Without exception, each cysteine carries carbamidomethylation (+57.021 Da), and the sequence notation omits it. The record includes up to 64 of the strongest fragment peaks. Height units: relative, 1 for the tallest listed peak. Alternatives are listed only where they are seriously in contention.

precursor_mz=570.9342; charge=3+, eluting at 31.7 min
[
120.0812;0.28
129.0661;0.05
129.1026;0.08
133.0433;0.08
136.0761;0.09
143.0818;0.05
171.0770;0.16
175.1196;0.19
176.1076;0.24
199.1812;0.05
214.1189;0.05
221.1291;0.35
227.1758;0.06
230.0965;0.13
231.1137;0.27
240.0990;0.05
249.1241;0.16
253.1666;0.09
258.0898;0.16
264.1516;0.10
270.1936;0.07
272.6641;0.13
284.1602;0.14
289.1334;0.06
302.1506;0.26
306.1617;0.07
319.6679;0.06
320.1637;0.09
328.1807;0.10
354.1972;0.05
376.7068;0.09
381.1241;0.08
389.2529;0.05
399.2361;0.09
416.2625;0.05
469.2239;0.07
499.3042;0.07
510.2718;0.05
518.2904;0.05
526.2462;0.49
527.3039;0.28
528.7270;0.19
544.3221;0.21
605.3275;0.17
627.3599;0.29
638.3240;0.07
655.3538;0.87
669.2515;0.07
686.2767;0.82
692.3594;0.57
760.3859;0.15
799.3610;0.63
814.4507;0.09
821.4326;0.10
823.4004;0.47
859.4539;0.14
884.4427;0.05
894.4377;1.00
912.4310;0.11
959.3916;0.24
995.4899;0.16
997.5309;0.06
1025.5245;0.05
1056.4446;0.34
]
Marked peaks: y(1) +R = 175.1196; y(2) +M = 306.1617; y(3) +Y = 469.2239; y(4) +G = 526.2462; y(5) +C = 686.2767; y(6) +L = 799.3610; y(7) +C = 959.3916; y(8) +P = 1056.4446; y(8)++ = 528.7270; b(2) +LR = 270.1936; b(3) +E = 399.2361; b(4)++ +Q = 264.1516; b(5) +Q = 655.3538; b(5)++ = 328.1807; b(6)++ +P = 376.7068; b(7) +C = 912.4310; b(8) +L = 1025.5245; y(2)-NH3 = 289.1334; y(5)-NH3 = 669.2515; b(2)-NH3 = 253.1666; b(4)-NH3 = 510.2718; b(5)-NH3 = 638.3240; b(5)-NH3++ = 319.6679; a(5) = 627.3599; a(7) = 884.4427; a(8) = 997.5309; int PC-CO = 230.0965; int PC = 258.0898; int CGY = 381.1241; immonium C(cam) = 133.0433; immonium Y = 136.0761
First choice: LREQQPCLCGYMR, probability 99%
Formula: C70H115N23O21S3 | Calculated mass: 1709.7800 Da | Bond coverage: 11 of 12 | Neutral mass: 1709.781 Da | Order taken from the database: L1-R2

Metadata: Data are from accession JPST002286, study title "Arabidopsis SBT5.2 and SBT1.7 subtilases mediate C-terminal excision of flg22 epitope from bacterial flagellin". The study sought Arabidopsis apoplastic proteases that cleave bacterial flagellin at the C-terminus of the flg22 epitope. Proteins secreted into submerged culture medium were separated by native two-dimensional electrophoresis, active gel pieces were found with a fluorescence-quenching substrate and identified by in-gel digestion proteomics. Flagellin digests made with medium from wild-type and subtilase mutant plants were compared, and the leaf apoplast proteome was compared with the submerged culture medium proteome. Experimental condition: organism: Arabidopsis thaliana; strain: Columbia; material: submerged culture medium; genotype: wild type; medium: B5 liquid medium with 1% sucrose; extract: Lys-C/trypsin digest. The proteins had been digested by trypsin. MS/MS on Q Exactive, fragmentation by HCD.